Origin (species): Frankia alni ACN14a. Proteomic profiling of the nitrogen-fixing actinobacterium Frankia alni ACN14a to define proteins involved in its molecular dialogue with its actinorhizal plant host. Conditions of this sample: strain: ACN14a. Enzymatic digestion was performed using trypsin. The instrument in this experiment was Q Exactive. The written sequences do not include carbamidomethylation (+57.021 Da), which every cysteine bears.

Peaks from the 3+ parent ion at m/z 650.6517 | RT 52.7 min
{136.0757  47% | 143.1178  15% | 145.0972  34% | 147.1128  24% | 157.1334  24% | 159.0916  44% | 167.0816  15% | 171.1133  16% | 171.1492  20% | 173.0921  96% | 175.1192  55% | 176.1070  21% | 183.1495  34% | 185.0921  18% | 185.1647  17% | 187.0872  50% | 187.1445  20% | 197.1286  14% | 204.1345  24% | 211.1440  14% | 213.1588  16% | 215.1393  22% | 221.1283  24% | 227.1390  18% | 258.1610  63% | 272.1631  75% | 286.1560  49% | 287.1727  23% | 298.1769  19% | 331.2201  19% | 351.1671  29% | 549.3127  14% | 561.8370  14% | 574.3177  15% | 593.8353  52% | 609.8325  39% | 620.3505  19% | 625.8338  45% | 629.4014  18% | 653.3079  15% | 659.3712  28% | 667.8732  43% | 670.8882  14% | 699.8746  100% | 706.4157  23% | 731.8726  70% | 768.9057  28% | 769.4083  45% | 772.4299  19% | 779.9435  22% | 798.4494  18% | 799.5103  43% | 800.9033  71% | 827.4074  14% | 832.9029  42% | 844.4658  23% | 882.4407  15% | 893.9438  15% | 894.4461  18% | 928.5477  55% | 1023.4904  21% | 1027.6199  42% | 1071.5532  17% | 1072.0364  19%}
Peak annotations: 147.11: y_1 +K | 204.13: y_2 +G | 351.17: y_3 +M(ox) | 625.83: y_11++ | 731.87: y_13++ +PD | 832.90: y_15++ +SD | 286.16: b_2 +VW | 287.17: y_3-CH4SO | 593.84: y_11-CH4SO++ | 699.87: y_13-CH4SO++ | 800.90: y_15-CH4SO++ | 1023.49: b_9-NH3 | 258.16: a_2 | 159.09: immonium W
Interpretation: VWSDPDLRAELM(ox)AVM(ox)GK, probability 0.90
Mods: oxidation on M12 and oxidation on M15 | Formula: C84H136N22O27S2 | Calculated mass: 1948.9387 Da | Mass error: -2.8 ppm | Share of listed intensity explained: 33% | Protein match: Carboxymethylenebutenolidase (FRAAL0697, Q0RST8) | Precursor neutral mass: 1948.933 Da | Order taken from the database: V1-W2, S3-D4, P5-D6, L7-V14
Probably mixed in: TAVVEGLAQAIVK (2+), giving 173.09: b_2 | 272.16: b_3 | 629.40: y_6 | 928.55: y_9 | 1027.62: y_10